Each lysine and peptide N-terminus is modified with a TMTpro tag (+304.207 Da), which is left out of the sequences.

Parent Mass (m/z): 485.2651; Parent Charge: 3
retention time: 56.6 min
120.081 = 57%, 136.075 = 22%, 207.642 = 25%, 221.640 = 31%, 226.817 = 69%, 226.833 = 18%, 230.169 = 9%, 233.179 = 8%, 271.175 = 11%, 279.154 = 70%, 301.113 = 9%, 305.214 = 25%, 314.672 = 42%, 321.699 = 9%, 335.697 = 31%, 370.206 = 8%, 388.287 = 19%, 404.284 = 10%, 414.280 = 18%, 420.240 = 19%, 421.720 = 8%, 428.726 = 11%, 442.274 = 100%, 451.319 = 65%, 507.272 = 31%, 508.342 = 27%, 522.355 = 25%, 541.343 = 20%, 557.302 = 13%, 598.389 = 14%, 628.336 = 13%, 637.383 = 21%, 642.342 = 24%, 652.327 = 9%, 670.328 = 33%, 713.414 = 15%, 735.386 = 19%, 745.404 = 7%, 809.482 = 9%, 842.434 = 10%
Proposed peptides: {"DSYFDAK": "very strong"}
Elemental formula: C54[13C]14H102N10[15N]4O20; Monoisotopic mass: 1452.7746 Da; Intensity explained: 30%; Cleavages seen: 5 of 6; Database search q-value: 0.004; Protein: TPR-domain containing protein (Bd0847, Q6MPK5); Protein's organism: Bdellovibrio bacteriovorus
Fragment assignments:
120.081 = 57% imm. F, 136.075 = 22% imm. Y, 207.642 = 25% none, 221.640 = 31% none, 226.817 = 69% none, 226.833 = 18% none, 230.169 = 9% none, 233.179 = 8% none, 271.175 = 11% none, 279.154 = 70% none, 301.113 = 9% none, 305.214 = 25% cleaved tag, 314.672 = 42% none, 321.699 = 9% none, 335.697 = 31% none, 370.206 = 8% none, 388.287 = 19% none, 404.284 = 10% none, 414.280 = 18% none, 420.240 = 19% b_1, 421.720 = 8% none, 428.726 = 11% none, 442.274 = 100% none, 451.319 = 65% y_1, 507.272 = 31% b_2, 508.342 = 27% none, 522.355 = 25% y_2, 541.343 = 20% none, 557.302 = 13% none, 598.389 = 14% none, 628.336 = 13% none, 637.383 = 21% y_3, 642.342 = 24% a_3, 652.327 = 9% b_3-H2O, 670.328 = 33% none, 713.414 = 15% none, 735.386 = 19% none, 745.404 = 7% none, 809.482 = 9% none, 842.434 = 10% none

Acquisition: Biological source: Bdellovibrio bacteriovorus HD100. The sample: strain: HD100 and K-12 MG1655; material: cell pellet; genotype: wild type; medium: Ca/HEPES buffer. The sample was digested using trypsin. Measured on Orbitrap Fusion Lumos.